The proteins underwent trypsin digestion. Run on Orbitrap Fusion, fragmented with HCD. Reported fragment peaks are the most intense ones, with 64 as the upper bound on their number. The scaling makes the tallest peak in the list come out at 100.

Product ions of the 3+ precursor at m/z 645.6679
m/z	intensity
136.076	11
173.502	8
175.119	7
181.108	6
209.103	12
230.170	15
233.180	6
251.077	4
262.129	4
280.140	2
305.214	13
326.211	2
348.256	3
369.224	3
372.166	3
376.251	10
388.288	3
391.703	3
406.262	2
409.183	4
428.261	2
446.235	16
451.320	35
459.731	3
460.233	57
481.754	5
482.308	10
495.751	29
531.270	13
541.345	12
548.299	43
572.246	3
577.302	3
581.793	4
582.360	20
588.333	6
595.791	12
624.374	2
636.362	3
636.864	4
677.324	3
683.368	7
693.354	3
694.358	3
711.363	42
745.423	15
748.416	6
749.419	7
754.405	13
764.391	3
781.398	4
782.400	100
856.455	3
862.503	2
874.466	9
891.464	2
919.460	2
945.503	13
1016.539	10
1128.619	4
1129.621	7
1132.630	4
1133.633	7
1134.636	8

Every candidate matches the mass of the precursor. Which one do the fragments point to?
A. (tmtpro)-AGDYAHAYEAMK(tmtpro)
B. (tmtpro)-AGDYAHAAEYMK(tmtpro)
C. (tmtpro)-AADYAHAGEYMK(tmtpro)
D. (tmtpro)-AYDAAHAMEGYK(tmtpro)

It is B, (tmtpro)-AGDYAHAAEYMK(tmtpro). Matching the b and y ions to the spectrum gives 14 for A, 18 for B, 8 for C and 2 for D.

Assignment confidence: high
Ion assignments: 451.320 y1; 582.360 y2; 745.423 y3; 874.466 y4; 945.503 y5; 1016.539 y6; 577.302 y7^2+; 694.358 y9^2+; 376.251 b1; 548.299 b3; 711.363 b4; 782.400 b5; 919.460 b6; 460.233 b6^2+; 495.751 b7^2+; 531.270 b8^2+; 595.791 b9^2+; 677.324 b10^2+; 856.455 y4-H2O; 693.354 b4-H2O; 764.391 b5-H2O; 348.256 a1; 683.368 a4; 754.405 a5; 891.464 a6; 181.108 AH-CO internal; 209.103 AH internal; 280.140 AHA internal; 372.166 YAH internal; 409.183 HAAE internal; 136.076 immonium Y; 305.214 tag ion